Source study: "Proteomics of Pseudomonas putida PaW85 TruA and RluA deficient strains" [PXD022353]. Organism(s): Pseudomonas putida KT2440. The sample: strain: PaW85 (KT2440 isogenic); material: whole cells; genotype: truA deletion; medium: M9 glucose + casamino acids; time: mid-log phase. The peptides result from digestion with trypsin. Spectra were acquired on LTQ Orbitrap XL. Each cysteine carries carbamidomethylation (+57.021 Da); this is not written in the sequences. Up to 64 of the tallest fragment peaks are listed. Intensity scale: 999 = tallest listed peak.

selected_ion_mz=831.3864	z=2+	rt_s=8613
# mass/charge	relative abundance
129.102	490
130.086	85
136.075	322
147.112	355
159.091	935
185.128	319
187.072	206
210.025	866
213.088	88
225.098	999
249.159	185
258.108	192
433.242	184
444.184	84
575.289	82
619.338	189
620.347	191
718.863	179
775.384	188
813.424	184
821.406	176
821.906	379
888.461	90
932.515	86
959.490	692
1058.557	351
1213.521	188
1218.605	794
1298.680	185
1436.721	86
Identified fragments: 575.289 y4, 775.384 y6, 888.461 y7, 959.490 y8, 1058.557 y9, 1218.605 y10, 187.072 b2, 258.108 b3, 444.184 b4, 185.128 int(AL), 136.075 imm(Y), 159.091 imm(W)
Proposed sequence: GEAWCVALAEHYKQ (confidence 99%)
Modifications: only the fixed ones; Formula: C74H108N20O22S; Precursor error: -5.1 ppm; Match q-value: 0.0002; Organism: Pseudomonas putida